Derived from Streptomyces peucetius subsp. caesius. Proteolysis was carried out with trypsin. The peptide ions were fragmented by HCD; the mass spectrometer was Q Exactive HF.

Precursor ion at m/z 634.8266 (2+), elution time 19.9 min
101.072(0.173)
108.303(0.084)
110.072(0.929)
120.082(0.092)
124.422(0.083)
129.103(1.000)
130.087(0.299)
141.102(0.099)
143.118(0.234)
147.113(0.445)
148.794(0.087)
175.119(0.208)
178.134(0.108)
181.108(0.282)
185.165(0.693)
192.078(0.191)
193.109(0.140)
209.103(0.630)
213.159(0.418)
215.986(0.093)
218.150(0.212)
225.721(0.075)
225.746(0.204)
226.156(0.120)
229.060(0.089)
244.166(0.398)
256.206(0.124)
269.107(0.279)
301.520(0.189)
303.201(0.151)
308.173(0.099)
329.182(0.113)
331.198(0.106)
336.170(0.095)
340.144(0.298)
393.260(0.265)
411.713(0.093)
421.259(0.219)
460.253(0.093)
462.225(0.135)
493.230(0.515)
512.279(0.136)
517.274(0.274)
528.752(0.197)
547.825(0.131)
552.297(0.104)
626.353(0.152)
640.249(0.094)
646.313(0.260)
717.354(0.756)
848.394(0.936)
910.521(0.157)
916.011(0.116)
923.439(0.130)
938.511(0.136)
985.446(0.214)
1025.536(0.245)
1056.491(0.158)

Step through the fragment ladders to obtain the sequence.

The precursor m/z of 634.8266 at charge 2+ translates to a neutral mass of 1267.639 Da.

y series (read from the C-terminus; start 19.018, water plus a proton):
y1 147.113: +128.095 = K
y2 218.150: +71.037 = A
y4 460.253: +242.103 = a gap consistent with N + Q
y5 517.274: +57.021 = G
y6 646.313: +129.039 = E
y7 717.354: +71.041 = A
y8 848.394: +131.040 = M
y9 985.446: +137.052 = H
y10 1056.491: +71.045 = A
From the final y ion to the full peptide (MH+): 212.15 = a gap consistent with L/I + V

From a start of one proton (1.007), the b ions read from the N-terminal end:
b2 213.159: +212.152 = a gap consistent with L/I + V
b4 421.259: +208.100 = a gap consistent with A + H
b5 552.297: +131.038 = M
b(n) 923.439: +371.142 = an unresolved gap
Mass difference, last b ion to MH+ minus H2O: 327.20 = an unresolved gap

b 923.439 plus y 460.253 differs from the neutral mass plus two protons by 114.04 = N
b 923.439 plus y 218.150 differs from the neutral mass plus two protons by 128.06 = Q

These steps get as far as [212.152 Da]AHMAEGNQAK, leaving the gaps open.

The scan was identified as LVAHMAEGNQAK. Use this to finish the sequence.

The gap of 212.152 is LV, calculated 212.152.
Calculated mass 1267.634 Da; observed 1267.639 Da.

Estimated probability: 0.99
Peak identities:
- y1-H2O, 129.103
- y8, 848.394
- imm H, 110.072
- y7, 717.354
- a2, 185.165
- int AH, 209.103
- y9 2+, 493.230
- y1, 147.113
- b2, 213.159
- y1-NH3, 130.087
- int AHM, 340.144
- int AH-CO, 181.108
- int HM, 269.107
- y5, 517.274
- a4, 393.260
- y6, 646.313
- b4, 421.259
- y9, 985.446
- y2, 218.150
- y10 2+, 528.752
- imm Q, 101.072
- y10, 1056.491
- b9 2+, 462.225
- b9, 923.439
- a3, 256.206
- y3-NH3, 329.182
- b5, 552.297
- int VAH, 308.173
- y4, 460.253